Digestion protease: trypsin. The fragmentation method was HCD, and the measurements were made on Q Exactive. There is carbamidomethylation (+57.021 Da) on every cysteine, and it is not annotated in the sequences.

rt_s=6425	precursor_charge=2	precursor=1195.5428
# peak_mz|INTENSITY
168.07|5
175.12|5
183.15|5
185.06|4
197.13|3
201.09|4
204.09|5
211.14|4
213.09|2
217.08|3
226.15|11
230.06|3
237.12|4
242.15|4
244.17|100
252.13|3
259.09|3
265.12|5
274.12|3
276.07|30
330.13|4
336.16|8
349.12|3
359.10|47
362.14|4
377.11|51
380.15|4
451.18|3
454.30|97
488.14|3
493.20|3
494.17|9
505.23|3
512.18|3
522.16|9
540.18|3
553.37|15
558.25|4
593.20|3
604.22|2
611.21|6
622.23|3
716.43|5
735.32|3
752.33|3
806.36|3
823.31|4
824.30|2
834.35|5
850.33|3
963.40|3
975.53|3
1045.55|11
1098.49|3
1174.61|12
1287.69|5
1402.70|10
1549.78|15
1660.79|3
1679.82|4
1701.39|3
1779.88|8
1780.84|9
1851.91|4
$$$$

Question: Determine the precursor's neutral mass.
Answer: 2389.071 Da, the result of (m/z minus 1.00728) times 2.

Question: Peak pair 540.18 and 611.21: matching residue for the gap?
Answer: They sit 71.03 apart, and that matches alanine (A) (residue mass 71.04).

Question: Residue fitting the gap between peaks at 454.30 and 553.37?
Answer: The peaks are 99.07 apart, matching valine (V) with residue mass 99.07.

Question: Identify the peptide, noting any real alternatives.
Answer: CDTYATEFDLEAEEYVPLPK
Est. probability: 99%

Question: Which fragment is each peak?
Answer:
- PL-CO internal, 183.15
- VP internal, 197.13
- EA internal, 201.09
- PL internal, 211.14
- DT internal, 217.08
- y2-H2O, 226.15
- TY-CO internal, 237.12
- y2, 244.17
- EE internal, 259.09
- TY internal, 265.12
- b2, 276.07
- EAE internal, 330.13
- TYA internal, 336.16
- a3, 349.12
- b3-H2O, 359.10
- DTY-H2O internal, 362.14
- b3, 377.11
- DTY internal, 380.15
- DTYA internal, 451.18
- y4, 454.30
- EFDL internal, 505.23
- a4, 512.18
- b4-H2O, 522.16
- b4, 540.18
- y5, 553.37
- b5-H2O, 593.20
- b5, 611.21
- y6, 716.43
- y9, 1045.55
- y10, 1174.61
- y11, 1287.69
- y12, 1402.70
- y13, 1549.78
- y15, 1779.88

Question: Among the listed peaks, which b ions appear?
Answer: b2, b3, b4 and b5.